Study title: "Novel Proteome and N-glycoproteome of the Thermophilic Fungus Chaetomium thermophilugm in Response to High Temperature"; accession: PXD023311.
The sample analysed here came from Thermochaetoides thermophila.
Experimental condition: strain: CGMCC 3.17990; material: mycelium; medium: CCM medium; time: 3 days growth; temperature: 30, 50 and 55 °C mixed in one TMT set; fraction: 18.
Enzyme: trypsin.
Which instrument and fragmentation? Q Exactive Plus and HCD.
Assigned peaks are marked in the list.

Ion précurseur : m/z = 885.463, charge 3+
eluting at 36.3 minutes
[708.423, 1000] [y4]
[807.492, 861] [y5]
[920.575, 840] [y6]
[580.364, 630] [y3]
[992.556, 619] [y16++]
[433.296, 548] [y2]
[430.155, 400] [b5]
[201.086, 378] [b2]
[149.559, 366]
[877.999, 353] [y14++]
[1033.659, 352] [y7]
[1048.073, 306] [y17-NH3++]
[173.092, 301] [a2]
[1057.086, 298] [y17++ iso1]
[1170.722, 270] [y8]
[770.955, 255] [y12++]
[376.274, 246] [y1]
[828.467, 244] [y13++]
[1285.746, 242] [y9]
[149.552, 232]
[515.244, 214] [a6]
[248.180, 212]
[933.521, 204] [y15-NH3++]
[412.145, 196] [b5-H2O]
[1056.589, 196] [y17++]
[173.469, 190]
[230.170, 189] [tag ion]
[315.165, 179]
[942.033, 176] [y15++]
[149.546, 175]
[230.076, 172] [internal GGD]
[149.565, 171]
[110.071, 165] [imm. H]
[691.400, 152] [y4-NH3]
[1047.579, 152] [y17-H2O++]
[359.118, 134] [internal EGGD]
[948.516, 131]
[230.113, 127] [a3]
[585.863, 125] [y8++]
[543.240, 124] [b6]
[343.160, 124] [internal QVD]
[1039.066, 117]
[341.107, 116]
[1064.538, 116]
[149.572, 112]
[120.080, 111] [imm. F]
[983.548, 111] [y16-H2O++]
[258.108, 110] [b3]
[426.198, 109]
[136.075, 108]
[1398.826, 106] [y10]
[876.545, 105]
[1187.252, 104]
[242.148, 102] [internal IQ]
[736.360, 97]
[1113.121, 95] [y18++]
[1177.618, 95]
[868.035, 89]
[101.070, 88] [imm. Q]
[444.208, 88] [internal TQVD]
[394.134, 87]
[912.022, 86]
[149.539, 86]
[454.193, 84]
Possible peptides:
#1 AEGGDIQTQVDAALDHLLVQFGK(+229.16) (high)
PTMs: a TMT 6/10/11-plex tag on K23; Backbone bonds with an ion: 19 of 22; Observed mass: 2653.367 Da